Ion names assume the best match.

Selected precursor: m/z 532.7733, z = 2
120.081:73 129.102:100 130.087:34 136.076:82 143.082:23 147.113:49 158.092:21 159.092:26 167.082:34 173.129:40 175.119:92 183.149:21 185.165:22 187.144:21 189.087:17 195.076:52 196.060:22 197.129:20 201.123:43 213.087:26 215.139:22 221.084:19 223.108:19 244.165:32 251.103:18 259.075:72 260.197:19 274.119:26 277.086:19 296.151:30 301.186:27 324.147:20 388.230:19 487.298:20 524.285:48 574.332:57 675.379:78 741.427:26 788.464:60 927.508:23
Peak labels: 158.09 y1-NH3, 175.12 y1, 213.09 b2-CH4SO, 259.08 b2-H2O, 277.09 b2, 388.23 y3, 487.30 y4, 574.33 y5, 675.38 y6, 788.46 y7
Top candidate: EM(ox)LTSVNVR [very high]
PTMs: oxidation on M2
Formula: C43H77N13O16S
Calculated monoisotopic mass: 1063.5332 Da
Share of listed intensity explained: 32%
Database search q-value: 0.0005
Source protein: V-type proton ATPase 116 kDa subunit a 4 (Atp6v0a4, Q920R6)
Residues the ladder does not order: E1-M2, N7-V8

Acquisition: In terms of species, the sample is from Mus musculus. Conditions of this sample: material: kidney mitochondrial membranes; genotype: Ndufs4 knockout (-/-); health: Leigh syndrome model; time: age 4-5 weeks. Digested with trypsin. MS instrument: Q Exactive HF | fragmentation: HCD.